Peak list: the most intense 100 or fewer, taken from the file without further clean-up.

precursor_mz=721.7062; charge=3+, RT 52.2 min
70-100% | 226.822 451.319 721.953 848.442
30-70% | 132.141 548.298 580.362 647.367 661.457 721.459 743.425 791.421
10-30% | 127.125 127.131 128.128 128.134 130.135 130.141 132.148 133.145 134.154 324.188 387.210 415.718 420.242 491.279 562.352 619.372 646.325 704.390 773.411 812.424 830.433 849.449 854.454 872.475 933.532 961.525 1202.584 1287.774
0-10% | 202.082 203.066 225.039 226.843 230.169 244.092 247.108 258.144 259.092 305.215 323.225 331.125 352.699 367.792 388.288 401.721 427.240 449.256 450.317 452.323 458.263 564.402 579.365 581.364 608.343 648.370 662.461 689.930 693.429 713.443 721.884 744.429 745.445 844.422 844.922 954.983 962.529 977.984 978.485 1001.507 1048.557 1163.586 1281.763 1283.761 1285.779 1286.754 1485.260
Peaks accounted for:
127.125 → tag reporter
127.131 → tag reporter
128.128 → tag reporter
128.134 → tag reporter
130.135 → tag reporter
130.141 → tag reporter
132.141 → tag reporter
132.148 → tag reporter
133.145 → tag reporter
134.154 → tag reporter
202.082 → int SN
244.092 → int NE
258.144 → int SGI
259.092 → int EQ[Deamidated]
305.215 → intact tag
331.125 → int SNE
420.242 → b(1)
451.319 → y(1)
452.323 → y(1) isotope
491.279 → b(2)
548.298 → b(3)
562.352 → y(2)-H2O
580.362 → y(2)
581.364 → y(2) isotope
619.372 → a(4)
647.367 → b(4)
648.370 → b(4) isotope
704.390 → b(5)
743.425 → y(3)
744.429 → y(3) isotope
773.411 → b(6)-H2O
791.421 → b(6)
830.433 → b(7)-H2O
848.442 → b(7)
849.449 → b(7) isotope
854.454 → y(4)-H2O
872.475 → y(4)
933.532 → a(8)
961.525 → b(8)
962.529 → b(8) isotope
1001.507 → y(5)
1048.557 → b(9)
1202.584 → y(7)
Candidate sequences:
1. [TMTpro]-DAGVGSGISNEQ[Deamidated]YEK[TMTpro] (95%)
Mods: a TMTpro tag on the N-terminus, deamidation on Q12 and a TMTpro tag on K15 | Molecular formula: C80[13C]14H149N19[15N]4O34 | Monoisotopic mass: 2162.0988 Da | Intensity explained: 63% | Cleavages seen: 14 of 14 | Neutral mass: 2162.097 Da | Stretches of unproven order: none

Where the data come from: Enzyme: trypsin. Which instrument? Orbitrap Fusion Lumos.